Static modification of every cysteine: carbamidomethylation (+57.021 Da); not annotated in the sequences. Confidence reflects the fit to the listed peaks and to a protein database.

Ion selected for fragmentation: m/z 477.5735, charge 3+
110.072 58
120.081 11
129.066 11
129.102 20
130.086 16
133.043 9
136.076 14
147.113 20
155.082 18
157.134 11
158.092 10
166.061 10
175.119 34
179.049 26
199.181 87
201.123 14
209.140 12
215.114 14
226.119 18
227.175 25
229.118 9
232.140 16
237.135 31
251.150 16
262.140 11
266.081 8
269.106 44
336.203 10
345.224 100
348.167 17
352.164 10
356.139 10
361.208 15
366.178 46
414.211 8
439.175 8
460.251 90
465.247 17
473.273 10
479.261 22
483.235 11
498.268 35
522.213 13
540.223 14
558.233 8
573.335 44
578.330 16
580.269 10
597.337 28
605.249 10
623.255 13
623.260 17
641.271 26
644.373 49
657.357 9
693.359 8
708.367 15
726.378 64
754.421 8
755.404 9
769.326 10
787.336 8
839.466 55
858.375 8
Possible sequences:
1. MHSTTTQAIDIGR (0.99)
Modified residues: none
Cleavages seen: 9 of 12
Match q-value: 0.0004
Order taken from the database: M1-H2, T6-Q7
Fragment annotation: immonium H = 110.072; y1-NH3 = 158.092; y1 = 175.119; int ID-CO = 201.123; y2-NH3 = 215.114; int ID = 229.118; y2 = 232.140; b2 = 269.106; y3 = 345.224; b3 = 356.139; b4-H2O = 439.175; y4 = 460.251; b5-H2O = 540.223; b5 = 558.233; y5 = 573.335; b6-H2O = 641.271; y6 = 644.373; y7-H2O = 754.421; y7-NH3 = 755.404; b7-H2O = 769.326; b7 = 787.336; b8 = 858.375

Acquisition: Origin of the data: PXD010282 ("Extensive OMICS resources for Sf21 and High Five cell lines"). Organisms in this study: Spodoptera frugiperda and Trichoplusia ni. Sample details: strain: Sf21; material: cells; extract: tryptic peptides, high pH reversed-phase prefractionated; method: MaxQuant Andromeda peak list, HCD FTMS. Proteins were subjected to digestion with trypsin. Peaks come from MaxQuant's processed lists, in which most multiply charged fragments are given as 1+.